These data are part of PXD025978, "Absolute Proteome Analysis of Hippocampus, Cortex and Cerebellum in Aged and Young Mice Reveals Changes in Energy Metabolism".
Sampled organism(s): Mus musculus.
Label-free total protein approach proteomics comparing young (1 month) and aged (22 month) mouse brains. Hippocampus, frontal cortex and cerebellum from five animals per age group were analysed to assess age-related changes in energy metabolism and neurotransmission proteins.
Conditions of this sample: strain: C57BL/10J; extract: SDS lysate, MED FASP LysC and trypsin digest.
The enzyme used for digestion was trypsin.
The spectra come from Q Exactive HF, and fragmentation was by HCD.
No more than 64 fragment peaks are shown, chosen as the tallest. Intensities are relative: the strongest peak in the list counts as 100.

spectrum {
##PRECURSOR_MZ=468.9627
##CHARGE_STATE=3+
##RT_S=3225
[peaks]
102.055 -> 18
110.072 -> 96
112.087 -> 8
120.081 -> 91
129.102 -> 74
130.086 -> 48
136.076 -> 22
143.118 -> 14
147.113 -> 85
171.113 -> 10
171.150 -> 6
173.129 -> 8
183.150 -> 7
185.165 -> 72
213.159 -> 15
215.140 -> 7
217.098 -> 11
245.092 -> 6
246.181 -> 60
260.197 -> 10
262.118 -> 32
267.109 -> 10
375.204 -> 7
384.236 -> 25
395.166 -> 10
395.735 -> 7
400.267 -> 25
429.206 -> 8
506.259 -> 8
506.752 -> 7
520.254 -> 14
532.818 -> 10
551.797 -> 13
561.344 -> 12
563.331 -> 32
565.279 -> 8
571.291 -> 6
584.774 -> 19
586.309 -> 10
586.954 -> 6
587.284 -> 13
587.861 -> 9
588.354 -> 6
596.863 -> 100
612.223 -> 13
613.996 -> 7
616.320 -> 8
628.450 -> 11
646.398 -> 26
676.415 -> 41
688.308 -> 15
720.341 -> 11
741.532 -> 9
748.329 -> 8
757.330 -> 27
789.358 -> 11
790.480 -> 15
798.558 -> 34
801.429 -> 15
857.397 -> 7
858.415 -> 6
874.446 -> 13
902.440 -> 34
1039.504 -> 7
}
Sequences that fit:
  LVAGEHGLIIRVK	firm, 99%
Modifications: none
Molecular formula: C64H113N19O16
Monoisotopic mass: 1403.8613 Da
Explained intensity: 52%
Bond coverage: 8 of 12
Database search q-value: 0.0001
Source protein: Nardilysin (Nrdc, Q8BHG1)
Location: 763-775
Species: Mus musculus
Observed mass: 1403.866 Da
Peak assignments:
- y1, 147.113
- y2, 246.181
- y5, 628.450
- y6, 741.532
- y7, 798.558
- y10++, 561.344
- y11++, 596.863
- y12++, 646.398
- b2, 213.159
- y1-H2O, 129.102
- y1-NH3, 130.086
- y11-H2O++, 587.861
- y11-NH3++, 588.354
- a2, 185.165
- internal VA-CO, 143.118
- internal VA, 171.113
- internal EH, 267.109
- internal AGEH, 395.166
- imm(E), 102.055
- imm(H), 110.072
- imm(R-NH3), 112.087